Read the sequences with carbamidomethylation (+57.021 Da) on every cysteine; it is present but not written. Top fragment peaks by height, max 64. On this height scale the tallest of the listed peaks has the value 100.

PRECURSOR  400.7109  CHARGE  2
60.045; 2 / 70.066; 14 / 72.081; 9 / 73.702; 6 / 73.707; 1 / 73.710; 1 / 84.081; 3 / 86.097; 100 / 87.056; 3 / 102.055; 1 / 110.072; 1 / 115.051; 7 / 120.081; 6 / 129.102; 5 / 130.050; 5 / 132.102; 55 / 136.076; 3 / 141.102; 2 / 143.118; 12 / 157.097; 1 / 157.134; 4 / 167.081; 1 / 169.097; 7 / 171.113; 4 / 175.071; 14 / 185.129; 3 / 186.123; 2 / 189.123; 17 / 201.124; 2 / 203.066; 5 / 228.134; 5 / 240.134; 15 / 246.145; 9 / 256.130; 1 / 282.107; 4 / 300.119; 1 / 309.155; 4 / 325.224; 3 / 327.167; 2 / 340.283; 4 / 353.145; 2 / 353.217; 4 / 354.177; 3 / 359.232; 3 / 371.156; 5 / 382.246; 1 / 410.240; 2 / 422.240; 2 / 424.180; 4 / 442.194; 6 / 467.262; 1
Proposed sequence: DSPAALGGL, probability 99%
Mods: none
Chemical formula: C34H57N9O13
Theoretical neutral mass: 799.4076 Da
Error: -0.4 ppm
Intensity explained: 79%
Bond coverage: 7 of 8
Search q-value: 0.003
Protein match: PDZ domain-containing protein (NEMVEDRAFT_v1g101975, A7S2D9)
Organism: Nematostella vectensis
Termini: one end was not made by the enzyme
Annotation:
mz,ion
60.045,S immonium
70.066,P immonium
86.097,L/I immonium
87.056,int(GG-CO)
115.051,int(GG)
132.102,y(1)
141.102,int(PA-CO)
157.134,int(AL-CO)
169.097,int(PA)
171.113,y(2)-H2O
175.071,a(2)
185.129,int(AL)
189.123,y(2)
203.066,b(2)
228.134,y(3)-H2O
240.134,int(PAA)
246.145,y(3)
256.130,int(SPA)
282.107,b(3)-H2O
300.119,b(3)
327.167,int(SPAA)
353.145,b(4)-H2O
353.217,int(PAAL)
359.232,y(4)
371.156,b(4)
410.240,int(PAALG)
424.180,b(5)-H2O
442.194,b(5)
467.262,int(PAALGG)

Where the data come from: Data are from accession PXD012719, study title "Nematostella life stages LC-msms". The material is from Nematostella vectensis. Digested with trypsin. Source instrument: Q Exactive. The peak lists were processed by MaxQuant, which moves fragments of known charge to their 1+ m/z.